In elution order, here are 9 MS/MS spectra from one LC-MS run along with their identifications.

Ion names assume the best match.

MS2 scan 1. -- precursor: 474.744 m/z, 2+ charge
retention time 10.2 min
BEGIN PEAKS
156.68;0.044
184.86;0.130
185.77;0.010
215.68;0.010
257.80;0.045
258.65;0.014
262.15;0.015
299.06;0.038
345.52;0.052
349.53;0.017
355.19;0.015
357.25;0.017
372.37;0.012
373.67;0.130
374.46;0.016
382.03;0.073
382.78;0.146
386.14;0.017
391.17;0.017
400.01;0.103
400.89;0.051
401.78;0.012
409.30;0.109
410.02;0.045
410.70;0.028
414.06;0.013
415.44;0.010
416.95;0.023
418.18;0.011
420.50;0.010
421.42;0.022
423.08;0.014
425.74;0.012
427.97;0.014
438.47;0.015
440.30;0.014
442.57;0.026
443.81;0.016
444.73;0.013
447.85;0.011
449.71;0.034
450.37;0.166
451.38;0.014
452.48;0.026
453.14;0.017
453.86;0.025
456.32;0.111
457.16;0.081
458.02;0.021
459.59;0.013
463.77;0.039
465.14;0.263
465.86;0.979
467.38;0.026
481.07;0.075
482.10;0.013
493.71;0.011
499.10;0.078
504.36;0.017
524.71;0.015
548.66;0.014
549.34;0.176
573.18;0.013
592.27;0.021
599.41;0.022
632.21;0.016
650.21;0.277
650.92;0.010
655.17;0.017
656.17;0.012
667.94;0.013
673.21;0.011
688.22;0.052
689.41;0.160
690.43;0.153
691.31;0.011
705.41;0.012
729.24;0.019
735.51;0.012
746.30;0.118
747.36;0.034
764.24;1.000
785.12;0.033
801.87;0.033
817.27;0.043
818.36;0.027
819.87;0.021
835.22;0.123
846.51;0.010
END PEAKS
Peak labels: 764.24 [y6], 465.86 [p-18^2], 650.21 [y5], 549.34 [y4], 382.78 [y6^2], 184.86 [b2], 373.67 [y6-18^2], 835.22 [y7], 746.30 [y6-18], 409.30 [y7-18^2], 400.01 [b4], 499.10 [b5], 481.07 [b5-18], 382.03 [b4-18], 817.27 [y7-18], 299.06 [b3], 747.36 [y6-18+i], 785.12 [b7-17]
Matches: {"LANTVC(pam)EK": "firm"}

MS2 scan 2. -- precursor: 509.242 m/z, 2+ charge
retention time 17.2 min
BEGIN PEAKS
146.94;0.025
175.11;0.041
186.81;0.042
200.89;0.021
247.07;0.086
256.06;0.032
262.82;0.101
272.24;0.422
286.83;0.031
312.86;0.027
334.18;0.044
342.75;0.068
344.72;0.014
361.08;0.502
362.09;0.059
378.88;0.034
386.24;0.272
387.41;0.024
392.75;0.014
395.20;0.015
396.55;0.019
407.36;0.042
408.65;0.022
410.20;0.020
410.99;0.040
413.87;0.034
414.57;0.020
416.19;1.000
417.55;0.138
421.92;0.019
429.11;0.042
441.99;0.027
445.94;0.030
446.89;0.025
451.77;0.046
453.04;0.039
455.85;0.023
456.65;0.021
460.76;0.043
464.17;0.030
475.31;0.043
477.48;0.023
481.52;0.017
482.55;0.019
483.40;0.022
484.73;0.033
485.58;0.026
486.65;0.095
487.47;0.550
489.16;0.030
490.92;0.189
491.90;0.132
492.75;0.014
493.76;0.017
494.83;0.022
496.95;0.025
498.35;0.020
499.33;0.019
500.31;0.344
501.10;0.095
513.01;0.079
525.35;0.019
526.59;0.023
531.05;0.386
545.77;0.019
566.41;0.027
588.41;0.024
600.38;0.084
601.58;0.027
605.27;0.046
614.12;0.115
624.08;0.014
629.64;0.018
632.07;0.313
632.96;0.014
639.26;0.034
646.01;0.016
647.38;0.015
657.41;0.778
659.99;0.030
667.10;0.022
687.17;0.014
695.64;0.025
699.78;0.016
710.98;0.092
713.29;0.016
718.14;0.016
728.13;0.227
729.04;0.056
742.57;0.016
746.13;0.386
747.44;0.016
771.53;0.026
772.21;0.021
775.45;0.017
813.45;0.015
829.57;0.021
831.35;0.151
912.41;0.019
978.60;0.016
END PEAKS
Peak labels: 416.19 [y7^2], 657.41 [y6], 487.47 [y4], 361.08 [b3], 272.24 [y2], 531.05 [b5], 746.13 [b7], 500.31 [p-18^2], 632.07 [b6], 386.24 [y3], 728.13 [b7-18], 831.35 [y7], 614.12 [b6-18], 600.38 [y5], 362.09 [b3+i], 729.04 [b7-18+i], 175.11 [y1], 639.26 [y6-18], 601.58 [y5+i], 387.41 [y3+i], 632.96 [b6+i]
Matches: {"DAC(pam)GLTNPR": "firm"}

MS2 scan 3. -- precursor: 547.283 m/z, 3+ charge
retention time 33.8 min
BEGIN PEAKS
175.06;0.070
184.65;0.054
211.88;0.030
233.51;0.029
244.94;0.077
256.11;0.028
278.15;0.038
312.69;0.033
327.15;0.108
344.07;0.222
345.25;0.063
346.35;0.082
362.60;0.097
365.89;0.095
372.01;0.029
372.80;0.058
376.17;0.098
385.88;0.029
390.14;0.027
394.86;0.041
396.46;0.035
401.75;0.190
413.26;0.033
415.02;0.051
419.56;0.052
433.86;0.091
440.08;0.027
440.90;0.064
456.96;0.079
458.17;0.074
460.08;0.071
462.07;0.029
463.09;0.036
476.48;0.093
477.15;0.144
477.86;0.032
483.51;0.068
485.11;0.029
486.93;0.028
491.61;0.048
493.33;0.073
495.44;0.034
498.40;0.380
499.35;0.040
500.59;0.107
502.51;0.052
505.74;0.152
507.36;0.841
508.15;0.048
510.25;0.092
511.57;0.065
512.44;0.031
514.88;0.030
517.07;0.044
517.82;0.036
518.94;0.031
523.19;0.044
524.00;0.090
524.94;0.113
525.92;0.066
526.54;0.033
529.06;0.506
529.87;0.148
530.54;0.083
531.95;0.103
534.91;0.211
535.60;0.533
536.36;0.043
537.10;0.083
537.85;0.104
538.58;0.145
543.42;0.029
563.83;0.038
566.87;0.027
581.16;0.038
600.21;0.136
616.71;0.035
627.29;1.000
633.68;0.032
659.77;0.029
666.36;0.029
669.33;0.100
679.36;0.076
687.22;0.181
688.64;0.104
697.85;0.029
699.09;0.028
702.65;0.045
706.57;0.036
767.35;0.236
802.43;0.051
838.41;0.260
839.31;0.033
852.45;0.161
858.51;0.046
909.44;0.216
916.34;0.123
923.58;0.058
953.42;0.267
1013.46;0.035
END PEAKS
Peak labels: 627.29 [b7], 507.36 [y9^2], 498.40 [y9-18^2], 953.42 [b10], 838.41 [b9], 344.07 [b4], 401.75 [y7^2], 687.22 [y6], 477.15 [b10^2], 916.34 [y8], 327.15 [b4-17], 669.33 [y6-18], 362.60 [b8^2], 510.25 [b6-18], 175.06 [y1], 1013.46 [y9], 839.31 [b9+i]
Matches: {"KGSAIAVPNDPTNEAR": "firm"}

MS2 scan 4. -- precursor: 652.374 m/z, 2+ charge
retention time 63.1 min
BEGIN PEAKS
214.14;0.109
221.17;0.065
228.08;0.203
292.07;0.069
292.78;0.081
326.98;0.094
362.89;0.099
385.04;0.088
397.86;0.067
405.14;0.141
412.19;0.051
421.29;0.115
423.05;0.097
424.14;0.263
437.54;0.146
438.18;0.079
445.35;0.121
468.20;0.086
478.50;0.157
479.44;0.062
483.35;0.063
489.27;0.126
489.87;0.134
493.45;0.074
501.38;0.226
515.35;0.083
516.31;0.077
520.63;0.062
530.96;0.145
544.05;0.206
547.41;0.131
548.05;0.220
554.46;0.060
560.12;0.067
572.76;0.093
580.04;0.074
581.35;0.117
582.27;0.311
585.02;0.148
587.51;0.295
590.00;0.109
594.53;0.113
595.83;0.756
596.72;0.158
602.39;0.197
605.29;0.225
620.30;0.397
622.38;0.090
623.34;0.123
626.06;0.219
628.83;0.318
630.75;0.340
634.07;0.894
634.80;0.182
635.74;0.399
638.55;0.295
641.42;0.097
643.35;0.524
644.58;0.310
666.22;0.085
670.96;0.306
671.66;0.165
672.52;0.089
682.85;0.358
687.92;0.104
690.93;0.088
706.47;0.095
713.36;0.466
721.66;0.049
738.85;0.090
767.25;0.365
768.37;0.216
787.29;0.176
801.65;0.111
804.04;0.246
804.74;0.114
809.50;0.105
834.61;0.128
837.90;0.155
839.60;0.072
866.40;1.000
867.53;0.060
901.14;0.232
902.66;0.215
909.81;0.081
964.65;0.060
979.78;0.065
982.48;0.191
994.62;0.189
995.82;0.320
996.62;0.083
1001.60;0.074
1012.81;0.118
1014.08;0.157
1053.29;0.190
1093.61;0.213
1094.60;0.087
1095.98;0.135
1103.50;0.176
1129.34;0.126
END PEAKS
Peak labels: 866.40 [y7], 595.83 [y10^2], 643.35 [p-18^2], 767.25 [y6], 638.55 [y5], 501.38 [y4], 768.37 [y6+i], 902.66 [b8], 1093.61 [y9], 994.62 [y8], 547.41 [y9^2], 421.29 [b4-17], 1094.60 [y9+i], 666.22 [b6], 438.18 [b4], 292.07 [b3-18], 483.35 [y4-18], 867.53 [y7+i]
Matches: {"LPVQVEHVNLR": "firm"}

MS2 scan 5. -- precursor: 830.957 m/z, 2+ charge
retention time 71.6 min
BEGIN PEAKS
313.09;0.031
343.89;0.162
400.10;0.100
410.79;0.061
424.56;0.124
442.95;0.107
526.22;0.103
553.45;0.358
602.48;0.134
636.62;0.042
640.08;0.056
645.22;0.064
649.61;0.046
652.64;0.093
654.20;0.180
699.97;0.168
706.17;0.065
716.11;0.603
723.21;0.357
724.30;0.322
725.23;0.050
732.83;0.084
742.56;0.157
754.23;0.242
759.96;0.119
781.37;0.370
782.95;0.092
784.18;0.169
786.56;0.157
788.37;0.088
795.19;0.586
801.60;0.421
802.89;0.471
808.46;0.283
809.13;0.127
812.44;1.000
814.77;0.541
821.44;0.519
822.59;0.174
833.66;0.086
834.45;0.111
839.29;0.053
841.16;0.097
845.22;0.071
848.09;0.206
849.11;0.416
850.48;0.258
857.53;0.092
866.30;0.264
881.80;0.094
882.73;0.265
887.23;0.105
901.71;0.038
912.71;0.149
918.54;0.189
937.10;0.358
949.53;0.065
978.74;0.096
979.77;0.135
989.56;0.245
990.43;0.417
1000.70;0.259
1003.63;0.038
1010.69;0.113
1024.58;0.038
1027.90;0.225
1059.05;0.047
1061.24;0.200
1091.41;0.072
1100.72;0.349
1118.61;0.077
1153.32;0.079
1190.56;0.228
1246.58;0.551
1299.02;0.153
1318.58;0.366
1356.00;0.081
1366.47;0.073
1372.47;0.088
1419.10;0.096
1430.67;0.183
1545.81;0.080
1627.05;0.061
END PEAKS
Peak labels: 716.11 [y13^2], 1246.58 [y11], 990.43 [y9], 1318.58 [b12], 1190.56 [b10], 1430.67 [y13], 654.20 [b6-17], 343.89 [b3], 526.22 [b5-17], 400.10 [y4], 1118.61 [y10]
Matches: {"MVLAQKEYNIAGPVK": "firm"}

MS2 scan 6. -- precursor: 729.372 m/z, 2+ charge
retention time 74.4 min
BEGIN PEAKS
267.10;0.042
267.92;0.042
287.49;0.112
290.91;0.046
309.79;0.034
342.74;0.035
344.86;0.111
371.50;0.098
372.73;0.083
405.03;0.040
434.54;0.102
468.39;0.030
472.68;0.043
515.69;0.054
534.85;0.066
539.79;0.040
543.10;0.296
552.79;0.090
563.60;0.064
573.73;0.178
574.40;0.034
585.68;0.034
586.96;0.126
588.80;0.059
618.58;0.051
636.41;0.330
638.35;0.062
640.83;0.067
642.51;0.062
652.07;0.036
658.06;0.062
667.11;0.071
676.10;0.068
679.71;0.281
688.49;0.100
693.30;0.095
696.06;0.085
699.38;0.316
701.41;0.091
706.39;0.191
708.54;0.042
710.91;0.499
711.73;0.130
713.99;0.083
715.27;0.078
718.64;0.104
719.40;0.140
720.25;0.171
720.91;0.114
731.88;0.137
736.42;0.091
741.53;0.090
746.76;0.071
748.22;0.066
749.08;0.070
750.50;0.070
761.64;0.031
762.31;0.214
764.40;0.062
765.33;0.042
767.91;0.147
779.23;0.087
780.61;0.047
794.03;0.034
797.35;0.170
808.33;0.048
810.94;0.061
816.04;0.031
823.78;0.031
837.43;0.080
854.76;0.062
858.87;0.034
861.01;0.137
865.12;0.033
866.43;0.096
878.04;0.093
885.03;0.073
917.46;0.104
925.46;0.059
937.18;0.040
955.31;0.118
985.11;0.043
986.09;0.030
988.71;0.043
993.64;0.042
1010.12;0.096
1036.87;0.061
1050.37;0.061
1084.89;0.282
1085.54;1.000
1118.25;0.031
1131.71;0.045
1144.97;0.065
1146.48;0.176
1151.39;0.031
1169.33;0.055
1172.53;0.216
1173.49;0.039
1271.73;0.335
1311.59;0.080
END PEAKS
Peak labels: 1085.54 [y10], 1271.73 [y12], 636.41 [y12^2], 1172.53 [y11], 720.25 [p-18^2], 586.96 [y11^2], 917.46 [y8], 866.43 [b9-18], 1311.59 [b13], 638.35 [b7-18], 1173.49 [y11+i], 574.40 [y5]
Matches: {"VSVSPADIDNEIAK": "good"}

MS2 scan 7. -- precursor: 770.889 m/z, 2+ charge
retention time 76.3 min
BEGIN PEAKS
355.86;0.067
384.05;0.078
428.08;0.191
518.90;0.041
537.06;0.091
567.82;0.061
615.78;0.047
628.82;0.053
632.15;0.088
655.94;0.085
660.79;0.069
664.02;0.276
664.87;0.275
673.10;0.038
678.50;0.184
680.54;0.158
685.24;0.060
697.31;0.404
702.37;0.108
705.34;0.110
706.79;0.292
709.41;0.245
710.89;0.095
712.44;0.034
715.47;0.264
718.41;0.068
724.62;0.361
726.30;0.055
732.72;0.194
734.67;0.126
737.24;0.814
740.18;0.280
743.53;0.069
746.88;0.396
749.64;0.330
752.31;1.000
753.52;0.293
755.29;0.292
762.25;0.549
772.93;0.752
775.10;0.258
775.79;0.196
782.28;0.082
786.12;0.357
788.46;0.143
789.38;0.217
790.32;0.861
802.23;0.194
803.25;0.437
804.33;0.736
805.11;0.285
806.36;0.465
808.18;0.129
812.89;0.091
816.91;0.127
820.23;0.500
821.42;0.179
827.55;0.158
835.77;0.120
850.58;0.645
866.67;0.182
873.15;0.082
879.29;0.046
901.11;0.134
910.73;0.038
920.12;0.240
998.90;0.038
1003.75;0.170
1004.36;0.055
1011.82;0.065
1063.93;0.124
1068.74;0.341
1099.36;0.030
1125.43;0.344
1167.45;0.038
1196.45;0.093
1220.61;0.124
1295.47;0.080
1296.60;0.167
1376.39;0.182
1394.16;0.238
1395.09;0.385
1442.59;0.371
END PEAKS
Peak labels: 737.24 [y6], 804.33 [b9], 850.58 [y7], 762.25 [p-18^2], 1125.43 [y10], 1068.74 [y9], 1196.45 [y11], 1295.47 [b13], 1004.36 [b11], 1167.45 [b12], 673.10 [b8-18]
Matches: {"TGDAAGM(ox)ALSIYQVK": "firm"}

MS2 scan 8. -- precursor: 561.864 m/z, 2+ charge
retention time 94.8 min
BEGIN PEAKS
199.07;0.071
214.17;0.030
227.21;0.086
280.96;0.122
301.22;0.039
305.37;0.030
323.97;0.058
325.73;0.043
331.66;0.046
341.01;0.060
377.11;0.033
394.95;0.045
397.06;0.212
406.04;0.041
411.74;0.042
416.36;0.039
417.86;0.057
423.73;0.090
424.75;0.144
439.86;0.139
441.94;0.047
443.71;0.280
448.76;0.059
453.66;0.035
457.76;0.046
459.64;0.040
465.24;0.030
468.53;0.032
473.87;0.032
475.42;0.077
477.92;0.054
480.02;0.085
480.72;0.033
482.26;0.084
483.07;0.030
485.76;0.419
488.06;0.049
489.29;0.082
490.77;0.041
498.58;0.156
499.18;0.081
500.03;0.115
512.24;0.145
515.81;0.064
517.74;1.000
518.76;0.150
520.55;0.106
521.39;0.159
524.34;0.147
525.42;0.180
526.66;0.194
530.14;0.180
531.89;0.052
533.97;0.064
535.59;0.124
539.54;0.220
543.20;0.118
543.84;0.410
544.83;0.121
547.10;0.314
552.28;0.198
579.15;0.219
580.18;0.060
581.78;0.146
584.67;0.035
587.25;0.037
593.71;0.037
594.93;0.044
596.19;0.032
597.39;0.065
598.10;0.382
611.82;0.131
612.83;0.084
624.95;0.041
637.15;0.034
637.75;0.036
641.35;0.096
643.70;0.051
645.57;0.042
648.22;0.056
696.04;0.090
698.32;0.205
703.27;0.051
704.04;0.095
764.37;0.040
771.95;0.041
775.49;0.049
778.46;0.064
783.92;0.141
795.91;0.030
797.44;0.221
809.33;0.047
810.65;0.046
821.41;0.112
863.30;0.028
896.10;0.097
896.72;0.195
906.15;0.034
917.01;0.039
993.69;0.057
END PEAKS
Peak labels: 485.76 [y5], 797.44 [y9], 539.54 [b6], 896.72 [y10], 521.39 [b6-18], 641.35 [y7], 227.21 [b2 or y2-17], 482.26 [b5], 301.22 [y3], 483.07 [b5+i]
Matches: {"ILVVGGVALGPK": "firm"}

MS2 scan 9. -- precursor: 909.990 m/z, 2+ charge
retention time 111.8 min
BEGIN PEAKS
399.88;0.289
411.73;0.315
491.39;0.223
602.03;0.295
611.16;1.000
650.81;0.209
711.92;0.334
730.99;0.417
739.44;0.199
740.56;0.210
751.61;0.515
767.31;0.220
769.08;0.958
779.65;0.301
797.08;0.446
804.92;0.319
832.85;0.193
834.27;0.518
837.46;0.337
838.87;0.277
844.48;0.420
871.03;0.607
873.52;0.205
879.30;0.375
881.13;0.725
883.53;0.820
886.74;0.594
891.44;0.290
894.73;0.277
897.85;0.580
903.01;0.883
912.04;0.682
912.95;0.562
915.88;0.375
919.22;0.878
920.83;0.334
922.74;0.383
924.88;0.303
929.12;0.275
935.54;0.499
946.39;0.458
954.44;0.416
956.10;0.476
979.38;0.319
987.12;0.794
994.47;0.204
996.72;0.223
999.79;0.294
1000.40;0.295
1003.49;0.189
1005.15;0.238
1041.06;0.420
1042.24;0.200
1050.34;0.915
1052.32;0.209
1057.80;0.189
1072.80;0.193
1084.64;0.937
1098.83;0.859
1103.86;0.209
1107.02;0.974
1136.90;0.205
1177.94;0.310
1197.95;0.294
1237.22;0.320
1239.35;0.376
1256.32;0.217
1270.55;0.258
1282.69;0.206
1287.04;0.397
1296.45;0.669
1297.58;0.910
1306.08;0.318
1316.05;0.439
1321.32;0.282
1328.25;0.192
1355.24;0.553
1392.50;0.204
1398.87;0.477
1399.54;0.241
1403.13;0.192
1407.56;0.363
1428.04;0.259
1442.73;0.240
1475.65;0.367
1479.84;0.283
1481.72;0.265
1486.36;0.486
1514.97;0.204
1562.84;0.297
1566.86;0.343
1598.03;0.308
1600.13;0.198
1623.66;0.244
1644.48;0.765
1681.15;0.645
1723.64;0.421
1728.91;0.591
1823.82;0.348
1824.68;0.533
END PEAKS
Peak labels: 769.08 [b7], 1050.34 [y10], 903.01 [y9], 1644.48 [b16], 1486.36 [b14], 1399.54 [b13], 1392.50 [y13], 1328.25 [b12]
Matches: {"LLISNDIFGQNIASSAR": "firm"}

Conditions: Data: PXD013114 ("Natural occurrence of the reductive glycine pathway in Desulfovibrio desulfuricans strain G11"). This one is from Desulfovibrio falkowii. Protein cleavage by trypsin. The mass spectrometer used was LTQ Orbitrap, with CID as the fragmentation method. Fragment m/z values are accurate only to about 0.5.